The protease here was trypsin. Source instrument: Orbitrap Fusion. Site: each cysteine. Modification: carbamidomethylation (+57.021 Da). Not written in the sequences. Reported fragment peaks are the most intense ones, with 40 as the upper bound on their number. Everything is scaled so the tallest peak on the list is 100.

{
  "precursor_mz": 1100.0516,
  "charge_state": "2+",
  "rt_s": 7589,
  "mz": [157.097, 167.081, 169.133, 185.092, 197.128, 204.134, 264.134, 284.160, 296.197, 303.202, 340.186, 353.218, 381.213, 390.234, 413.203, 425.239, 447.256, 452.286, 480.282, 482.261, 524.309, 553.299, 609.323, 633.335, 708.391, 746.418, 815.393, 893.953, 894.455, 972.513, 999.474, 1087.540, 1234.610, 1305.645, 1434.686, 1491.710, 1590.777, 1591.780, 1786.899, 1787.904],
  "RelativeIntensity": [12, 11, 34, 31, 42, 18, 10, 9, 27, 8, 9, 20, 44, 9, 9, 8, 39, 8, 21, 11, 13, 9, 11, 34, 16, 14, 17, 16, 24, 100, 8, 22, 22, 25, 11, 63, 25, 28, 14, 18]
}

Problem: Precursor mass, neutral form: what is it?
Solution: Neutral mass: 2198.089 Da; formula: (m/z − 1.00728) × 2.

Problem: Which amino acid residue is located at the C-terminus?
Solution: Residue: lysine (K).

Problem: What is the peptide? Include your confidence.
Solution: LDPSPVVGEAFDPELWGSVGK (99%)

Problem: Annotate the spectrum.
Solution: 157.10 internal VG | 167.08 internal PS-H2O | 169.13 internal PV-CO | 185.09 internal PS | 197.13 internal PV | 204.13 y2 | 284.16 internal SPV | 296.20 internal PVV | 303.20 y3 | 340.19 internal PEL | 353.22 internal PVVG | 381.21 internal PSPV | 390.23 y4 | 413.20 b4 | 447.26 y5 | 480.28 internal PSPVV | 482.26 internal PVVGE | 553.30 internal PVVGEA | 609.32 b6 | 633.34 y6 | 708.39 b7 | 746.42 y7 | 893.95 y17^2 | 894.46 b9 | 972.51 y9 | 1087.54 y10 | 1234.61 y11 | 1305.65 y12 | 1434.69 y13 | 1491.71 y14 | 1590.78 y15 | 1591.78 y15 isotope | 1786.90 y17 | 1787.90 y17 isotope

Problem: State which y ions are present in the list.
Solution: y2, y3, y4, y5, y6, y7, y9, y10, y11, y12, y13, y14, y15 and y17.